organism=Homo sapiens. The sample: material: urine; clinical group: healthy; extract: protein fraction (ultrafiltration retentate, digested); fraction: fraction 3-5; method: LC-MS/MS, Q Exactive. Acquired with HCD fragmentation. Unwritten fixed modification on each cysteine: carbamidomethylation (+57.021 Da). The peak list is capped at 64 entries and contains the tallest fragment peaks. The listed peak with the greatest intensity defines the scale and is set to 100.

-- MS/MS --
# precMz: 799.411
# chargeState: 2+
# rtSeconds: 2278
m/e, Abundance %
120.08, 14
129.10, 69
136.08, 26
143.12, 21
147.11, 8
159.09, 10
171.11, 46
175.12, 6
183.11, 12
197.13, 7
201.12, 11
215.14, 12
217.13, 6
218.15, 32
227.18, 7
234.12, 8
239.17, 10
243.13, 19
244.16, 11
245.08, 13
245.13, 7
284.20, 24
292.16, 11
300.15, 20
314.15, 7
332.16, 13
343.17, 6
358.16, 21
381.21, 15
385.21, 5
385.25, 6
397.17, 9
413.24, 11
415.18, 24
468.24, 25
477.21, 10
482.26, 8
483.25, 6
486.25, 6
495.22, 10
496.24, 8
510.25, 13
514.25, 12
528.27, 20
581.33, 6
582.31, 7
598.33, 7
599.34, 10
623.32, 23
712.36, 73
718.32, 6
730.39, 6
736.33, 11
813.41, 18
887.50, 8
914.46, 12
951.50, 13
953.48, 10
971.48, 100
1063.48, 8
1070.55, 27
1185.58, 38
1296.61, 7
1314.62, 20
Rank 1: LGLEDVGTTPFSYKA, very high, 99%
Theoretical neutral mass: 1596.8035 Da
Intensity explained: 71%
Species: Homo sapiens
Order not shown by the fragments: L1-G2, P10-F11, K14-A15
Labelled peaks: immonium F at 120.08, immonium Y at 136.08, a(2) at 143.12, b(2) at 171.11, y(2)-NH3 at 201.12, int LE-CO at 215.14, int PF-CO at 217.13, y(2) at 218.15, int LE at 243.13, int ED at 245.08, int PF at 245.13, b(3) at 284.20, int YK at 292.16, int GLE at 300.15, int PFS-H2O at 314.15, int PFS at 332.16, int LED at 358.16, y(3) at 381.21, b(4) at 413.24, int GLED at 415.18, y(4) at 468.24, int PFSY at 495.22, b(5)-H2O at 510.25, b(5) at 528.27, int PFSYK at 623.32, y(6) at 712.36, y(7) at 813.41, y(8) at 914.46, y(9)-H2O at 953.48, y(9) at 971.48, y(10) at 1070.55, y(11) at 1185.58, y(12)-H2O at 1296.61, y(12) at 1314.62